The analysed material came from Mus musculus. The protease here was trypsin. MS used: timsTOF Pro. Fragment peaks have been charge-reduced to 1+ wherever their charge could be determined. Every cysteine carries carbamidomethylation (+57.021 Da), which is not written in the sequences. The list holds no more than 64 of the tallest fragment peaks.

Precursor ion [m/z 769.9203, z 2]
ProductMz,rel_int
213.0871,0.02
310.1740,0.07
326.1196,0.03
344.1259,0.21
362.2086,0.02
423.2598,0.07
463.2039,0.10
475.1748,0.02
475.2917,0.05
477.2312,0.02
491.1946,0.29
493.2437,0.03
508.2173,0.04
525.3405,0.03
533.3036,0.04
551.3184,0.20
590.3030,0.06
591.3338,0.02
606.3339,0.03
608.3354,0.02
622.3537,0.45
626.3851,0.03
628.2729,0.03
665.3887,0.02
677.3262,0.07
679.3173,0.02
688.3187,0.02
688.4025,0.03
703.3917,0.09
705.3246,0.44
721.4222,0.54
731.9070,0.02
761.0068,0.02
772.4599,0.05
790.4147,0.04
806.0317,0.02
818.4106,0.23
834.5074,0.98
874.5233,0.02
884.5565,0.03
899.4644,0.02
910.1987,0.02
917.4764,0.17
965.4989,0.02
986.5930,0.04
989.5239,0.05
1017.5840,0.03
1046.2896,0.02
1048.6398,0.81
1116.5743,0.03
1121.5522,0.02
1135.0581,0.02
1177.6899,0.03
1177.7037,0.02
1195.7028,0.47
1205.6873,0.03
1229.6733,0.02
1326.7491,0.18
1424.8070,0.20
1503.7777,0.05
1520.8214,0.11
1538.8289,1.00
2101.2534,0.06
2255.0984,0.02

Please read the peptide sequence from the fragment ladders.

For the precursor at m/z 769.9203 in charge state 2+, the neutral mass is 1537.826 Da.

y series read C-terminus first; origin at water plus a proton (19.018):
y2 310.1740: +291.1562 = a gap consistent with K + Y
y3 423.2598: +113.0858 = L/I
y4 551.3184: +128.0586 = Q
y5 622.3537: +71.0353 = A
y6 721.4222: +99.0685 = V
y7 834.5074: +113.0852 = L/I
y 1048.6398: +214.1324 = a gap consistent with L/I + T
y 1195.7028: +147.0630 = F
y 1326.7491: +131.0463 = M
Subtracting the last y ion from MH+: 212.08 = a gap consistent with D + P

Start at 1.007 (a proton) and follow the b series from the N-terminus:
b2 213.0871: +212.0798 = a gap consistent with D + P
b3 344.1259: +131.0388 = M
b4 491.1946: +147.0687 = F
b 705.3246: +214.1300 = a gap consistent with L/I + T
b 818.4106: +113.0860 = L/I
b 917.4764: +99.0658 = V
b 1116.5743: +199.0979 = a gap consistent with A + Q
Gap from the last b ion to MH+ - H2O: 404.25 = a gap that this step does not resolve

Partial sequence: (212.0798 Da)MF(214.1300 Da)LVAQL(291.1562 Da). Any L could be I.

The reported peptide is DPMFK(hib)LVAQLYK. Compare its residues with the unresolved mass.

DP weighs 212.080, for the gap of 212.0798.
K(hib) weighs 214.132, for the gap of 214.1300.
YK weighs 291.158, for the gap of 291.1562.
Peptide mass: 1537.821 Da (calculated).

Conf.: 0.90
Fragment annotation: 213.0871 (b(2)), 310.1740 (y(2)), 326.1196 (b(3)-H2O), 344.1259 (b(3)), 362.2086 (int FK(hib)), 423.2598 (y(3)), 463.2039 (a(4)), 475.2917 (int FK(hib)L), 491.1946 (b(4)), 493.2437 (int MFK(hib)), 533.3036 (y(4)-H2O), 551.3184 (y(4)), 590.3030 (int PMFK(hib)), 606.3339 (b(10)-H2O^2), 622.3537 (y(5)), 705.3246 (b(5)), 721.4222 (y(6)), 790.4147 (a(6)), 818.4106 (b(6)), 834.5074 (y(7)), 899.4644 (b(7)-H2O), 917.4764 (b(7)), 1048.6398 (y(8)), 1116.5743 (b(9)), 1195.7028 (y(9)), 1326.7491 (y(10)), 1538.8289 (parent)